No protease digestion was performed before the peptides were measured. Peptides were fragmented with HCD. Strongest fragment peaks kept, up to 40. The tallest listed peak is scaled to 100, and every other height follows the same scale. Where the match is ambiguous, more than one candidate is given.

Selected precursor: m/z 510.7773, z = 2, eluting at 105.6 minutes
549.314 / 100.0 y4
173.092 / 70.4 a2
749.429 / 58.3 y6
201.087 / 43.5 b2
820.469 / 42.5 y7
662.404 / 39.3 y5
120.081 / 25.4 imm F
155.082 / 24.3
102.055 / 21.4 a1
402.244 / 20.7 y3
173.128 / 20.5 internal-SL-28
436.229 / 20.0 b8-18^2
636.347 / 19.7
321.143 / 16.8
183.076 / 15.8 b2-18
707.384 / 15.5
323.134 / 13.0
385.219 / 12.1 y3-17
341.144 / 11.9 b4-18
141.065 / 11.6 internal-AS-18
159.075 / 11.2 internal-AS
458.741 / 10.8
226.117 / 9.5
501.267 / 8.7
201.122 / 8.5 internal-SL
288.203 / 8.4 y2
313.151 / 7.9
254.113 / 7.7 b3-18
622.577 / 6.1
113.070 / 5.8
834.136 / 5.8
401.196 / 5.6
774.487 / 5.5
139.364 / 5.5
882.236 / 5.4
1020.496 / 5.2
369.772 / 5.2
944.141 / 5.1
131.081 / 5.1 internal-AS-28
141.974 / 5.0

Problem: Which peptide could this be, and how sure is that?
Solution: EAASLFNRI
Match confidence: very strong, 99%
Not ruled out: -

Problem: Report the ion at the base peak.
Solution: What appears at m/z 549.314 is y4, namely the last 4 residues (FNRI), charge 1+.

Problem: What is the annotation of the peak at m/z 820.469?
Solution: For m/z 820.469, the assignment is y7: the last 7 residues (ASLFNRI), charge 1+.